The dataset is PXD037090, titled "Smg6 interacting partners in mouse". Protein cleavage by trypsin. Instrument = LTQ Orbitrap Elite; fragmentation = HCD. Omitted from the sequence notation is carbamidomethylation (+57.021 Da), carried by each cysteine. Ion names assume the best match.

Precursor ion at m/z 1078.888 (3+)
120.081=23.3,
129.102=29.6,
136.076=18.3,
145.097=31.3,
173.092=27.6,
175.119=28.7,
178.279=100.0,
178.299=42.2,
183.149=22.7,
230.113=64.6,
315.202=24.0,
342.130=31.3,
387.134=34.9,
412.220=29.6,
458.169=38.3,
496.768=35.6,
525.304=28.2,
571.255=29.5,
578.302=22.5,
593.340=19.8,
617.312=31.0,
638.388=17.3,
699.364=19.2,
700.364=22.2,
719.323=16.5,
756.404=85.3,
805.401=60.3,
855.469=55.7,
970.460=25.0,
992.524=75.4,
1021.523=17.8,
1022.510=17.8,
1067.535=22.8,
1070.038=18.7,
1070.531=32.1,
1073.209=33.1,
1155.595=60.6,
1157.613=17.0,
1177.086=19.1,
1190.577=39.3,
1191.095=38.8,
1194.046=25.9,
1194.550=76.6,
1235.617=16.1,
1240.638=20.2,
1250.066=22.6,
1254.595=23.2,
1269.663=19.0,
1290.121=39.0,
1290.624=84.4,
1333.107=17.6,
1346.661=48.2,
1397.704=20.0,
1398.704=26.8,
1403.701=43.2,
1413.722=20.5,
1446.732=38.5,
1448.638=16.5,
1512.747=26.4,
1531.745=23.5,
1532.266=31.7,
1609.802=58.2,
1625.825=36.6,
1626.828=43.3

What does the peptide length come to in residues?
Its length is 28 residues.

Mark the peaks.
120.081 -> imm F; 136.076 -> imm Y; 145.097 -> a2+; 173.092 -> b2+; 175.119 -> y1+; 230.113 -> b3+; 342.130 -> int(PDE); 412.220 -> b5-H2O+; 496.768 -> y8++; 525.304 -> b6-H2O+; 578.302 -> y9++; 593.340 -> y5+; 638.388 -> b7-H2O+; 699.364 -> y11++; 756.404 -> y6+; 805.401 -> y13++; 855.469 -> y7+; 992.524 -> y8+; 1021.523 -> y26+++; 1073.209 -> precursor-NH3+++; 1155.595 -> y9+; 1190.577 -> b21++; 1254.595 -> y20++; 1269.663 -> b12+; 1290.121 -> y21++; 1290.624 -> y21++ 13C; 1346.661 -> y22++; 1397.704 -> y11+; 1398.704 -> b13+; 1446.732 -> y24++; 1512.747 -> b14+; 1609.802 -> y13+; 1625.825 -> b15+; 1626.828 -> b15+ 13C

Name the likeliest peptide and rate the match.
TAGLSLLAEERQENLPDEIYHVYSFALR (confidence 99%)